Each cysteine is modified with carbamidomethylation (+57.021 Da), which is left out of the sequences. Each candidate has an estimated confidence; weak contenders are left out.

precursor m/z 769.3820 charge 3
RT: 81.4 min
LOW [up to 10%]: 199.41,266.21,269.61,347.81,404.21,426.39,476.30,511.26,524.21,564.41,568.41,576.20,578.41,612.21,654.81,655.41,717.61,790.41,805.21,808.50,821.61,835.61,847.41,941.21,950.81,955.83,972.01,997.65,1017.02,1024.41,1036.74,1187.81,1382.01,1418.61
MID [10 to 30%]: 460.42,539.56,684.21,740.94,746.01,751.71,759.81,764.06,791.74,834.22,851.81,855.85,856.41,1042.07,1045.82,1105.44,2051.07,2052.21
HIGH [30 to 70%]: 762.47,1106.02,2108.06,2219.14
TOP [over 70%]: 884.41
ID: PTGGLLGETVSEESDEKTETVK
Confidence in the match: 0.99
Calculated monoisotopic mass: 2305.1173 Da | Precursor mass error: +3.0 ppm | Protein match: Alkyl hydroperoxide reductase C (dnl_49430, A0A975BC08) | Measured neutral mass: 2305.124 Da | Order not shown by the fragments: V10-E13, S14-D15, E16-T18, E19-K22
Assignments: 476.30 is y4 | 834.22 is y7 | 1036.74 is y9 | 740.94 is y13 2+ | 791.74 is y14 2+ | 855.85 is y15 2+ | 884.41 is y16 2+ | 941.21 is y17 2+ | 997.65 is y18 2+ | 2051.07 is y19 | 2108.06 is y20 | 1105.44 is y21 2+ | 426.39 is b5 | 539.56 is b6 | 1017.02 is y19-H2O 2+ | 1045.82 is y20-H2O 2+ | 578.41 is b7-H2O | 808.50 is b9-H2O | 568.41 is a7 | 2052.21 is y19 13C

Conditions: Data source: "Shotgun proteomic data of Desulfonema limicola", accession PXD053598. The biological source of the sample is Desulfonema limicola str. Jadebusen. Proteogenomic study of substrate-dependent catabolic and regulatory networks in the sulfate-reducing family Desulfobacteraceae. This dataset covers shotgun proteomes (soluble fraction) of Desulfonema limicola grown anaerobically with different organic substrates, here butyrate and a fatty acid mix, in biological replicates. Digestion protease: trypsin. Mass spectrometer: Bruker Daltonics amaZon series. Fragment masses are of low resolution, good to about 0.5 m/z.